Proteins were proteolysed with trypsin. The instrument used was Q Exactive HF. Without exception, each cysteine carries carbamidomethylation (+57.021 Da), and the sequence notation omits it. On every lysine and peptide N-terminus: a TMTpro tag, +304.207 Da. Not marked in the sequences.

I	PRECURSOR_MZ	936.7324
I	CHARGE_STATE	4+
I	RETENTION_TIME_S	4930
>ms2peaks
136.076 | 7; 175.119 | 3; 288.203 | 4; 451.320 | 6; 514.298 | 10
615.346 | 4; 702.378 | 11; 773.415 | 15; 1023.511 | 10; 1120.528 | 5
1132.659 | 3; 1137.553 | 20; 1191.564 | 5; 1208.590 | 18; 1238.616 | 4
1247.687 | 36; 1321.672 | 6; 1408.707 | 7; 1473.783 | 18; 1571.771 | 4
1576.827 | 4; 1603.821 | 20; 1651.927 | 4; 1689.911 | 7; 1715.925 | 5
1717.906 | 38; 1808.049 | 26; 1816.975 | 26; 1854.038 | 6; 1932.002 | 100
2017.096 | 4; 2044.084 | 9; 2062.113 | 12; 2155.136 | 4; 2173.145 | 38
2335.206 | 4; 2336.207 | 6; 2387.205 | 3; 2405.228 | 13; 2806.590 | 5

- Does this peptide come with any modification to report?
  No, there is none to report.

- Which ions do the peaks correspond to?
  y1 +R 175.119, y2 +L 288.203, y4 +PE 514.298, y5 +T 615.346, y6 +S 702.378, y7 +A 773.415, y9 +SY 1023.511, y10 +N 1137.553, y11 +A 1208.590, y12 +L 1321.672, y13 +S 1408.707, y14 +Y 1571.771, b4 1132.659, b5 +D 1247.687, b7 +PE 1473.783, b9 +ML 1717.906, b10 +V 1816.975, b11 +D 1932.002, b13 +LQ 2173.145, b14 +Y 2336.207, y10-NH3 1120.528, y11-NH3 1191.564, b13-H2O 2155.136, b15-H2O 2405.228, a9 1689.911, Y immonium 136.076

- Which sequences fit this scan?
  EHEKDPEMLVDLQYSLANSYASTPELR
Assignment confidence: 99%

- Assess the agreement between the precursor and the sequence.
  Calculated m/z 936.7325 implies an error of -0.1 ppm.